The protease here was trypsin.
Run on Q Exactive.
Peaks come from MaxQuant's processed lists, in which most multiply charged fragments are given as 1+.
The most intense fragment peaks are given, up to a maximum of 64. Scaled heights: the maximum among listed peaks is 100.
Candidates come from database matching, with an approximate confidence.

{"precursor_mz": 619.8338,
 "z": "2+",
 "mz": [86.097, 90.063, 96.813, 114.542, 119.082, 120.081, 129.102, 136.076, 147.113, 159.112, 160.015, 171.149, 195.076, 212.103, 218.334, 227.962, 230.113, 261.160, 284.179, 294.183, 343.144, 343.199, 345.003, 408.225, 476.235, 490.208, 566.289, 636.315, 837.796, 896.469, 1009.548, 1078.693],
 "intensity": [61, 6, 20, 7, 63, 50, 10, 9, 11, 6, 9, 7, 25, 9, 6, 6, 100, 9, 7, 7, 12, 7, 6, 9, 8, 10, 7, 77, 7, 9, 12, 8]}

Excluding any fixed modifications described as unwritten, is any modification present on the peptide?
No, none to report.

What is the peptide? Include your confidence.
TQIFLPMNFK (confidence 99%)

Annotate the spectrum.
86.10 (immonium L/I) | 120.08 (immonium F) | 129.10 (y1-H2O) | 147.11 (y1) | 212.10 (b2-H2O) | 230.11 (b2) | 261.16 (IF internal) | 294.18 (y2) | 343.14 (PMN internal) | 343.20 (b3) | 408.23 (y3) | 490.21 (PMNF internal) | 636.32 (y5) | 896.47 (y7) | 1009.55 (y8)

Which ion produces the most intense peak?
m/z 230.113 represents b2, namely the first 2 residues (TQ), charge 1+.